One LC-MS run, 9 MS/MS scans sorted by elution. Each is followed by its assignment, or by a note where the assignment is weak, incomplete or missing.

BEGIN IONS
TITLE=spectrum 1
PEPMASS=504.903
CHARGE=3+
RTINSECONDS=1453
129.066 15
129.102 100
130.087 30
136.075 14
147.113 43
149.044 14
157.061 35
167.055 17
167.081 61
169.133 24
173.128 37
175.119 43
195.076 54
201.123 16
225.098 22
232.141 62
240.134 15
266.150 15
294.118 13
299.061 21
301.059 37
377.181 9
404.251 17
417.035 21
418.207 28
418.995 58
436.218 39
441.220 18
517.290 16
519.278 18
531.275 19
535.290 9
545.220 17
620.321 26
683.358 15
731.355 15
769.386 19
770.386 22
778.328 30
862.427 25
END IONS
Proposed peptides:
  SS[+79.9663]PVTVNQTDKEK	likely, 75%
  S[+79.9663]SPVTVNQTDKEK	unlikely, 20%
From protein: Neuron navigator 3 (Nav3, Q80TN7)
Position in protein: 1192-1204
Annotation, taking the likeliest candidate: y1-H2O (129.102), y1-NH3 (130.087), y1 (147.113), b2-H3PO4 (157.061), y3 (404.251), y4 (519.278), y5 (620.321), y6-NH3 (731.355), y7 (862.427)

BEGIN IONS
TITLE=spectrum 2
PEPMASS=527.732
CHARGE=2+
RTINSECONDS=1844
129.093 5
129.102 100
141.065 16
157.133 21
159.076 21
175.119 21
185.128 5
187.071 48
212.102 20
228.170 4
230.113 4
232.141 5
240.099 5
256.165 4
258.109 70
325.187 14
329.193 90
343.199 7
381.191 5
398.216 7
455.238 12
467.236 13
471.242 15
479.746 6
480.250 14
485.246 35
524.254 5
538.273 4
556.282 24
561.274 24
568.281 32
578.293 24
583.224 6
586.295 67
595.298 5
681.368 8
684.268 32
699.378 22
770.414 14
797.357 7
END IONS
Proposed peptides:
  ADALTSS[+79.9663]PGR	probable, 95%
Chemical formula: C39H68N13O19P
Monoisotopic mass: 1053.4492 Da
Bond coverage: 7 of 9
From protein: DNA replication licensing factor MCM2 (Mcm2, P97310)
Position in protein: 35-44
Annotation: internal AL-CO (157.133), a2 (159.076), y1 (175.119), internal AL (185.128), b2 (187.071), a3 (230.113), y2 (232.141), b3-H2O (240.099), b3 (258.109), y3 (329.193), y4-H3PO4 (398.216), y5-H3PO4 (485.246), y5 (583.224), y6-H3PO4 (586.295), y6 (684.268), y7-H3PO4 (699.378), y8-H3PO4 (770.414), y7 (797.357)

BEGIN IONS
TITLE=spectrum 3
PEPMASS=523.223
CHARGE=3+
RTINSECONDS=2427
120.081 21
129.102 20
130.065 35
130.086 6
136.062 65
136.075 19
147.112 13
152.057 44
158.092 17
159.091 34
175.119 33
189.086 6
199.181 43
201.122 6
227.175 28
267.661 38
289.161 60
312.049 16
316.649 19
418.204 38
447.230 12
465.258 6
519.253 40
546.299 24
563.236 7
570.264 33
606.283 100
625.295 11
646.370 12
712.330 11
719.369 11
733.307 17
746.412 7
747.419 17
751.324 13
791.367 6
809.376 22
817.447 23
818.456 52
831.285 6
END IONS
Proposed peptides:
  S[+79.9663]PSHSSWLSTEGGR	possible, 50%
  SPSHS[+79.9663]SWLSTEGGR	unlikely, 15%
  SPS[+79.9663]HSSWLSTEGGR	unlikely, 15%
  SPSHSS[+79.9663]WLSTEGGR	unlikely, 10%
From protein: Rab11 family-interacting protein 5 (Rab11fip5, Q8R361)
Position in protein: 278-291
Annotation, taking the likeliest candidate: y1-NH3 (158.092), Imm-W (159.091), y1 (175.119), y3 (289.161), y4 (418.204), y5 (519.253), y6 (606.283), y7 (719.369), b7-H2O (831.285)

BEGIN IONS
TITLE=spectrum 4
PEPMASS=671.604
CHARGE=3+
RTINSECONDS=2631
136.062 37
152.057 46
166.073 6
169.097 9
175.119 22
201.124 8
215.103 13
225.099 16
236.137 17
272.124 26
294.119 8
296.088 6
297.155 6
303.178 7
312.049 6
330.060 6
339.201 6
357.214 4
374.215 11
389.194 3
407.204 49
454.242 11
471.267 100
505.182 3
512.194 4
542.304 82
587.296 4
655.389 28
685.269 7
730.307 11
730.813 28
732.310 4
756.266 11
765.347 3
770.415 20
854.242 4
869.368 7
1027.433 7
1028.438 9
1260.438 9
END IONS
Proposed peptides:
  HSS[+79.9663]LPTES[+79.9663]DEDIAPAQR	likely, 65%
  HSS[+79.9663]LPT[+79.9663]ESDEDIAPAQR	unlikely, 30%
From protein: AP-3 complex subunit delta-1 (Ap3d1, O54774)
Position in protein: 753-769
Annotation, taking the likeliest candidate: internal AP (169.097), y1 (175.119), b2 (225.099), y4 2+ (236.137), b3-H3PO4 (294.119), internal PAQ (297.155), y2 (303.178), y3 (374.215), b4-H3PO4 (407.204), y4-NH3 (454.242), y4 (471.267), b4 (505.182), y5 (542.304), y6 (655.389), b6-H2O (685.269), y7 (770.415), b11-H3PO4 (1260.438)

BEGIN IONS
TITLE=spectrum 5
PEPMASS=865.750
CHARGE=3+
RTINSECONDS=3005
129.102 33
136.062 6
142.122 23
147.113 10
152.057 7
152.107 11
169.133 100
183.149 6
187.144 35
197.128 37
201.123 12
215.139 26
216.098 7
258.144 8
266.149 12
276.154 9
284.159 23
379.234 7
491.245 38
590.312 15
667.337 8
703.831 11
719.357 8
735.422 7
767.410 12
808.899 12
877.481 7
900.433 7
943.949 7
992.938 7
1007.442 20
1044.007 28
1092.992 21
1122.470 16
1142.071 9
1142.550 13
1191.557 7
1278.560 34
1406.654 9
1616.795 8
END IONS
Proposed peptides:
  LTPVSLSNS[+79.9663]PIKGVDC[+57.0215]QEVSQEK	probable, 95%
Chemical formula: C106H180N29O42PS
Monoisotopic mass: 2594.2299 Da
Bond coverage: 13 of 22
From protein: Transcriptional regulator ATRX (Atrx, Q61687)
Position in protein: 582-604
Annotation: y1-H2O (129.102), y1 (147.113), a2 (187.144), b2-H2O (197.128), internal SL (201.123), b2 (215.139), internal SQ (216.098), y2-H2O (258.144), internal PVS-H2O (266.149), y2 (276.154), internal PVS (284.159), y4 (491.245), y5 (590.312), y12 2+ (703.831), y6 (719.357), y14 2+ (808.899), y16-H3PO4 2+ (900.433), y17-H3PO4 2+ (943.949), y17 2+ (992.938), y8 (1007.442), y19 2+ (1092.992), y9 (1122.470), y21-H3PO4 2+ (1142.071), y11 (1278.560), y12 (1406.654), y14 (1616.795)

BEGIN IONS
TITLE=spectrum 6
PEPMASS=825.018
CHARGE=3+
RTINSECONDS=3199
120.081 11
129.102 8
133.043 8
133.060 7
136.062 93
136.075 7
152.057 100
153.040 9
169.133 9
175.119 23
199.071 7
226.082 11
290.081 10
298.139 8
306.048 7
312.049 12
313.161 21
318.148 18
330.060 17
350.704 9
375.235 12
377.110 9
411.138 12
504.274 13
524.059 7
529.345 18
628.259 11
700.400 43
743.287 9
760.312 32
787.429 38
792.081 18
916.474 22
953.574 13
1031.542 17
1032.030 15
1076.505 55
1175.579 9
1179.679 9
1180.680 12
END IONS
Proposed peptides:
  EDTLS[+79.9663]TGAEENAVC[+57.0215]ESPVETVR	possible, 50%
  EDT[+79.9663]LSTGAEENAVC[+57.0215]ESPVETVR	unlikely, 30%
  EDTLST[+79.9663]GAEENAVC[+57.0215]ESPVETVR	unlikely, 10%
From protein: Breast carcinoma-amplified sequence 1 homolog (Bcas1, Q80YN3)
Position in protein: 428-449
Annotation, taking the likeliest candidate: Imm-C(cam) (133.043), y1 (175.119), y6 2+ (350.704), y3 (375.235), internal C[+57.0215]ES (377.110), y4 (504.274), y6 (700.400), y7 (787.429), y8 (916.474), y9 (1076.505), y10 (1175.579)

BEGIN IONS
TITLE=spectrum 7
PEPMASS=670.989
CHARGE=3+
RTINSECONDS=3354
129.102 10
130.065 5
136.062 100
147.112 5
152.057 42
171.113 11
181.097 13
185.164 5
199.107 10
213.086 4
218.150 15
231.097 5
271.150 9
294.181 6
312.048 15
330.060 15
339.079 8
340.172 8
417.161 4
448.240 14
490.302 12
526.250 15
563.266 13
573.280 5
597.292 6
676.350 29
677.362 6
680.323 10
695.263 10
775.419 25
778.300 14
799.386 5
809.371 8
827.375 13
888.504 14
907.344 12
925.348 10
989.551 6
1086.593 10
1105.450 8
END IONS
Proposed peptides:
  RNS[+79.9663]WATEPTLVLDTEAK	confident, 99%
Chemical formula: C84H136N23O32P
Monoisotopic mass: 2009.9459 Da
Bond coverage: 11 of 16
From protein: Apolipoprotein B receptor (Apobr, Q8VBT6)
Position in protein: 396-412
Annotation: y1-H2O (129.102), y1 (147.112), internal PT-CO (171.113), internal PT-H2O (181.097), internal PT (199.107), internal TE-H2O (213.086), y2 (218.150), internal TE (231.097), b2 (271.150), b3-H3PO4 (340.172), internal DTEA (417.161), y4 (448.240), b4-H3PO4 (526.250), y5 (563.266), b5-H3PO4 (597.292), y6 (676.350), b5 (695.263), y7 (775.419), b6-H2O (778.300), b7-H3PO4 (827.375), y8 (888.504), b7-H2O (907.344), b7 (925.348), y9 (989.551), y10 (1086.593), b9-H2O (1105.450)

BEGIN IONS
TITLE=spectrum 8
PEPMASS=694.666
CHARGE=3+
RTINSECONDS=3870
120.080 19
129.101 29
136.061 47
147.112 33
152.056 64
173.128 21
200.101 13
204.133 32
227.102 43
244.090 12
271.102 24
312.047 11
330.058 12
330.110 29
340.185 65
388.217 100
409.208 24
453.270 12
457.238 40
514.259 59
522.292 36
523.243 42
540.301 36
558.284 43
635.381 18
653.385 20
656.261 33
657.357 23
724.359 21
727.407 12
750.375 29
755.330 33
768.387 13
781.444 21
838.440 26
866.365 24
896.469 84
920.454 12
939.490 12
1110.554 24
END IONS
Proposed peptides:
  IPEISIQDMTAQVTS[+79.9663]PSGK	probable, 95%
Chemical formula: C85H145N22O34PS
Monoisotopic mass: 2080.9752 Da
Bond coverage: 11 of 18
From protein: Filamin-A (Flna, Q8BTM8)
Position in protein: 2166-2184
Annotation: y1-H2O (129.101), y1 (147.112), internal AQ (200.101), y2 (204.133), internal PE (227.102), internal QD (244.090), b3 (340.185), y4 (388.217), b4 (453.270), y5-H3PO4 (457.238), b5-H2O (522.292), b5 (540.301), y6-H3PO4 (558.284), b6 (653.385), y6 (656.261), y7-H3PO4 (657.357), y7 (755.330), b7 (781.444), y8-NH3 (866.365), b8 (896.469), b10-H2O (1110.554)

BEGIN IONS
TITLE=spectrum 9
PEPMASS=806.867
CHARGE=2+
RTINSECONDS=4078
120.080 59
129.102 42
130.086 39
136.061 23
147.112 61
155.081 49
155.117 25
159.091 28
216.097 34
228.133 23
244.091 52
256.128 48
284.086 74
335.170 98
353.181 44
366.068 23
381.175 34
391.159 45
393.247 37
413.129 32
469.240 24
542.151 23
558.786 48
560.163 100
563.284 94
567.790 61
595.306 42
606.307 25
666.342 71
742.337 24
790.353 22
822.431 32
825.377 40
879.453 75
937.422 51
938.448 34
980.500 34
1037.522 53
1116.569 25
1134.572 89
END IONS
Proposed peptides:
  [-17.0265]-QS[+79.9663]SLPGTGGVASDFVK	possible, 50%
  [-17.0265]-QSS[+79.9663]LPGTGGVASDFVK	possible, 45%
From protein: Serine/threonine-protein kinase WNK2 (Wnk2, Q3UH66)
Position in protein: 1768-1783
Annotation, taking the likeliest candidate: Imm-F (120.080), y1-H2O (129.102), y1-NH3 (130.086), y1 (147.112), internal PG (155.081), internal GTG (216.097), internal GVA (228.133), internal PGT (256.128), b3 (366.068), b4-H3PO4 (381.175), y3 (393.247), internal PGTGGV (469.240), y12-H2O 2+ (558.786), y12 2+ (567.790), y5 (595.306), y6 (666.342), y15-H2O 2+ (742.337), y8 (822.431), y9 (879.453), y10 (980.500), y11 (1037.522), y12-H2O (1116.569), y12 (1134.572)

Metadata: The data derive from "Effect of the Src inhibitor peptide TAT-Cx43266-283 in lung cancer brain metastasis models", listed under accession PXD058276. The sample was taken from Mus musculus. Recorded for this sample: extract: phosphopeptides (titanium dioxide enrichment). Proteins were cut into peptides with trypsin. Data acquired on Q Exactive.